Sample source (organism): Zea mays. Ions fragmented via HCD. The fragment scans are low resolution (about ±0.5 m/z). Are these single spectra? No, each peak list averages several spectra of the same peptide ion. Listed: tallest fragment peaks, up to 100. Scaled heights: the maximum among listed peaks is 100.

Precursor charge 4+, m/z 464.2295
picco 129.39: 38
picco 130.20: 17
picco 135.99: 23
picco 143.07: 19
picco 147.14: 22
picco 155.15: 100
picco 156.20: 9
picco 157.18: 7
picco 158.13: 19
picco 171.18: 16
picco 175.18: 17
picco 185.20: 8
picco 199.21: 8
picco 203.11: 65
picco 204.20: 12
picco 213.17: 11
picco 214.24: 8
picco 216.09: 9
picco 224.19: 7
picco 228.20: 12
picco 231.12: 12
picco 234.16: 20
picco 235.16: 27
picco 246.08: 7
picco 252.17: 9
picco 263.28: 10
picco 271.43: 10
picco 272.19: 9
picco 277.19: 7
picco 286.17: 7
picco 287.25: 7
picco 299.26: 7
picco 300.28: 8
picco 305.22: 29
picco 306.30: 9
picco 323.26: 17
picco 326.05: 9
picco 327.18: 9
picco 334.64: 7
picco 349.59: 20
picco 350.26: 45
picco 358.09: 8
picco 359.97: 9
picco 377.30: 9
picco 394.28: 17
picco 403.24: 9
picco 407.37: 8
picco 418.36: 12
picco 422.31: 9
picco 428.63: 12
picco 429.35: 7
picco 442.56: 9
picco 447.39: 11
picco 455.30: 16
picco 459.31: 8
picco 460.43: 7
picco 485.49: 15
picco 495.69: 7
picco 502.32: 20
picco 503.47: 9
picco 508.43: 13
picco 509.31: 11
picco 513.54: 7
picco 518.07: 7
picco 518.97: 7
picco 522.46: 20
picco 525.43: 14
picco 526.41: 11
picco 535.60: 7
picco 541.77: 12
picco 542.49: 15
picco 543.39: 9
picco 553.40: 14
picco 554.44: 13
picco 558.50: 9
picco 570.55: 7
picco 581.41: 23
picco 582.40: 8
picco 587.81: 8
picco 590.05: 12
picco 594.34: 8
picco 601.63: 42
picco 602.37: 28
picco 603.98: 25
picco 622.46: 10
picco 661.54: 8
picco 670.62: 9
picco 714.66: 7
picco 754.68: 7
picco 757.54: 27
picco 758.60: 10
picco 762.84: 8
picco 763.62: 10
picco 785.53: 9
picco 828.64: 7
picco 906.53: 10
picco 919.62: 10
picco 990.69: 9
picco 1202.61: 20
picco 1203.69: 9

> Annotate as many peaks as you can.
a2 = 203.11 | y12++ = 601.63 | y3 = 305.22 | Imm-Y = 135.99 | y5 = 581.41 | y1 = 147.14 | y12 = 1202.61 | y2 = 234.16 | b11++ = 525.43 | y11++ = 553.40 | b2 = 231.12 | y4 = 418.36 | b2-H2O = 213.17 | y9 = 919.62 | y13++ = 670.62 | y12 13C = 1203.69 | y6++ = 359.97 | y7++ = 403.24 | y15++ = 762.84 | b9-H2O++ = 459.31 | y5 13C = 582.40 | y3-H2O = 287.25 | y10++ = 495.69

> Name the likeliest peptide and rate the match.
VMVANHPDAGGSHYLASK, 0.99

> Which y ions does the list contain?
y1, y2, y3, y4, y5, y6, y7, y9, y10, y11, y12, y13 and y15.

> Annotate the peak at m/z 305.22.
m/z 305.22 corresponds to y3, i.e. the last 3 residues (ASK), charge 1+.

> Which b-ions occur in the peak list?
b2 and b11.